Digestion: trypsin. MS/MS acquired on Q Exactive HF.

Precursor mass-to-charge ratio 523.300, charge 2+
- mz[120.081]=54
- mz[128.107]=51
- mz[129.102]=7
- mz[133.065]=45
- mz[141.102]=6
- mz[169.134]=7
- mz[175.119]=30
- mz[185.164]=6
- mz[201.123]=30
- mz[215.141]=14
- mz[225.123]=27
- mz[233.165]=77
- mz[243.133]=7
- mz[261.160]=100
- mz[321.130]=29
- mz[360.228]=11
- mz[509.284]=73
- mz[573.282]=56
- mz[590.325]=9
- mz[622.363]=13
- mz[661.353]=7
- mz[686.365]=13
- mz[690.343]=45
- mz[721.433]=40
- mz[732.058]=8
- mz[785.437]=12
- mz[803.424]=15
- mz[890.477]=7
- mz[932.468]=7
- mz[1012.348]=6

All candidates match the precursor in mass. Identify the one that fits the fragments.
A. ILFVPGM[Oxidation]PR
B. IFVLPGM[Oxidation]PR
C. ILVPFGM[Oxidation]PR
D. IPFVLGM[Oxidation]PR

B (IFVLPGM[Oxidation]PR).

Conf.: firm, 98%
Marked peaks:
* 175.119 = y1
* 573.282 = y5
* 686.365 = y6
* 785.437 = y7
* 261.160 = b2
* 360.228 = b3
* 509.284 = y5-CH4SO
* 622.363 = y6-CH4SO
* 721.433 = y7-CH4SO
* 233.165 = a2
* 120.081 = Imm-F